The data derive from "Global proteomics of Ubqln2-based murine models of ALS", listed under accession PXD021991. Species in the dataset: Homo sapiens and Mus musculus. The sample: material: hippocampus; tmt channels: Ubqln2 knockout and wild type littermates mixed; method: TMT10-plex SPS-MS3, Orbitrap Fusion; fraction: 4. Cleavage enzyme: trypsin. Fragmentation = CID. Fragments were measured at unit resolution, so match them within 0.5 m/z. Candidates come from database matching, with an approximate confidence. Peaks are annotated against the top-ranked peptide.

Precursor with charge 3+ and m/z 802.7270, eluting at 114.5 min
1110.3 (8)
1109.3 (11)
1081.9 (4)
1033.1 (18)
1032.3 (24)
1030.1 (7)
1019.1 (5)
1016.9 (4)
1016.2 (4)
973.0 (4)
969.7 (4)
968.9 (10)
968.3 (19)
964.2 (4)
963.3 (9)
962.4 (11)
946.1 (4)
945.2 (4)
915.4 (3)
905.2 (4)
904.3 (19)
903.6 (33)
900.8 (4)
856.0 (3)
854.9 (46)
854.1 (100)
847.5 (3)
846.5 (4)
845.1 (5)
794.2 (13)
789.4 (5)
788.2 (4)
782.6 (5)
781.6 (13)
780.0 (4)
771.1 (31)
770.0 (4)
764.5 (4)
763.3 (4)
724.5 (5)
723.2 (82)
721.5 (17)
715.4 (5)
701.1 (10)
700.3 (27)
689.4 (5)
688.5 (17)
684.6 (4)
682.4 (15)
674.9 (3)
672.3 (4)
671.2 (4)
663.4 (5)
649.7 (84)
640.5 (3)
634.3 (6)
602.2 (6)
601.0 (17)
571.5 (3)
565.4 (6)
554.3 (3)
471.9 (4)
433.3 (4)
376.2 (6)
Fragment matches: y1 (376.2) | b4 (471.9) | b5 (601.0) | b5 iso1 (602.2) | y10(2+) (649.7) | y16(3+) or b12(2+) (688.5) | b6 (700.3) | b6 iso1 (701.1) | y17(3+) (721.5) | y11(2+) (723.2) | y13(2+) (854.1) | y14(2+) (903.6) | y6 (915.4) | b8-NH3 (945.2) | b8 (962.4) | y15(2+) (968.3) | y16(2+) (1032.3) | b9 (1109.3) | b9 iso1 (1110.3)
Match: DEVQEVVYFPAVDHDAESK[TMT6plex]
Confidence: 99%
Molecular formula: C104[13C]4H161N24[15N]O37; Error: +0.1 ppm; Intensity explained: 59%; From protein: Secernin-1 (Scrn1, Q9CZC8); Organism: Mus musculus; Residues the ladder does not order: D1-E2, V7-Y8, P10-D13, H14-S18